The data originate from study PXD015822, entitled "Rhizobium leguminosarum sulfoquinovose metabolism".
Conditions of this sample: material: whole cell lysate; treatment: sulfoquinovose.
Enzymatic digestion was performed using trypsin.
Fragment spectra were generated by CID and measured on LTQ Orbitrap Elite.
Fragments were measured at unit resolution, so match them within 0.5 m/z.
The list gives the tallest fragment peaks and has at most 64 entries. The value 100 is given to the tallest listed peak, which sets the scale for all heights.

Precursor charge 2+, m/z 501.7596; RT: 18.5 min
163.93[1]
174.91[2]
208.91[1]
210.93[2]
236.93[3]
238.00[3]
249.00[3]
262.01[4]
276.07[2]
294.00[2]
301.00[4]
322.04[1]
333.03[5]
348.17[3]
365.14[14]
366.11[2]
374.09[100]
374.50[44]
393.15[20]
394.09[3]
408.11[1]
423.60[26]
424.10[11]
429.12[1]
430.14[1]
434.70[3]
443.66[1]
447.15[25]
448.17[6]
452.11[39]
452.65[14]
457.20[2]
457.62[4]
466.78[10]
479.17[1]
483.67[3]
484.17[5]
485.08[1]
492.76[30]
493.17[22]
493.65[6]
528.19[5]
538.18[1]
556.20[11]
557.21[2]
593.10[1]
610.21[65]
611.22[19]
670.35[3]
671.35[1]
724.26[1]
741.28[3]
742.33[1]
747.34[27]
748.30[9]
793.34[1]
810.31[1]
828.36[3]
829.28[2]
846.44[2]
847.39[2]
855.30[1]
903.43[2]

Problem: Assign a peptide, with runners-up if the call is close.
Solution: VGVHYNASR
Confidence: 0.99

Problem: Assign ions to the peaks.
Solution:
  174.91 y1
  262.01 y2
  333.03 y3
  447.15 y4
  610.21 y5
  747.34 y6
  374.09 y6++
  423.60 y7++
  452.11 y8++
  393.15 b4
  556.20 b5
  670.35 b6
  741.28 b7
  528.19 a5
  365.14 a4 or y6-H2O++
  492.76 prec-H2O++
  394.09 b4 iso1
  448.17 y4 iso1
  557.21 b5 iso1
  611.22 y5 iso1
  671.35 b6 iso1
  742.33 b7 iso1
  748.30 y6 iso1